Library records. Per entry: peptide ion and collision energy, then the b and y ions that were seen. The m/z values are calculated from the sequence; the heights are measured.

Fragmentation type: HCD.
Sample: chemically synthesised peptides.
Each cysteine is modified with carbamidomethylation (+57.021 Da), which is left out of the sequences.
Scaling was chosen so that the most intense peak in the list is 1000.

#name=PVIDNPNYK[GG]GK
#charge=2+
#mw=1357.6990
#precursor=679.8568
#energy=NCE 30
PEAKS
147.113 [40] y1
197.128 [920] b2
204.134 [180] y2
310.213 [160] b3
410.719 [40] y6(2+)
425.239 [310] b4
446.272 [250] y3
467.741 [30] y7(2+)
539.282 [140] b5
581.796 [50] y9(2+)
609.336 [150] y4
631.330 [40] y10(2+)
723.378 [90] y5
750.378 [20] b7
820.431 [1000] y6
913.441 [30] b8
934.474 [410] y7
1049.501 [660] y8
1155.579 [40] b9
1162.585 [810] y9
1261.654 [110] y10

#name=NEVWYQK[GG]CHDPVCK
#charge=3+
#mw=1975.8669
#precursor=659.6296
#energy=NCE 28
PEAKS
147.113 [50] y1
244.093 [620] b2
307.143 [190] y2
343.161 [290] b3
458.194 [20] y7(2+)
503.265 [380] y4
529.241 [40] b4
579.263 [90] y8(2+)
618.292 [90] y5
643.292 [120] y9(2+)
724.824 [610] y10(2+)
755.350 [30] y6
817.864 [1000] y11(2+)
867.398 [710] y12(2+)
915.381 [60] y7
931.919 [50] y13(2+)
1157.519 [40] y8
1285.578 [40] y9

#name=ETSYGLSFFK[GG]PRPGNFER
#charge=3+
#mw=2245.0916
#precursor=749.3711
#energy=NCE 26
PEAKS
175.119 [30] y1
231.098 [50] b2
318.130 [40] b3
486.754 [130] y8(2+)
538.214 [20] b5
607.823 [110] y9(2+)
651.298 [20] b6
681.357 [210] y10(2+)
719.347 [20] y6
754.891 [310] y11(2+)
798.408 [970] y12(2+)
854.950 [260] y13(2+)
875.448 [20] y7
883.460 [1000] y14(2+)
964.992 [300] y15(2+)
1008.508 [380] y16(2+)
1059.032 [30] y17(2+)

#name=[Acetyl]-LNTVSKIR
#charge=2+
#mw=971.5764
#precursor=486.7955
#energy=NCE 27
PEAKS
175.119 [330] y1
270.145 [230] b2
288.203 [250] y2
343.198 [90] b6(2+)
352.227 [210] y6(2+)
371.193 [370] b3
409.248 [980] y7(2+)
416.298 [230] y3
470.261 [100] b4
503.330 [1000] y4
557.293 [100] b5
602.398 [630] y5
703.446 [340] y6
798.472 [80] b7
817.489 [440] y7

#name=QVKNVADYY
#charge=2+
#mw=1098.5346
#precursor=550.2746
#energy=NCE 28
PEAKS
182.081 [1000] y1
228.134 [62] b2
345.145 [688] y2
378.206 [125] b7(2+)
569.341 [62] b5
640.378 [125] b6
755.405 [688] b7
872.415 [188] y7
918.468 [250] b8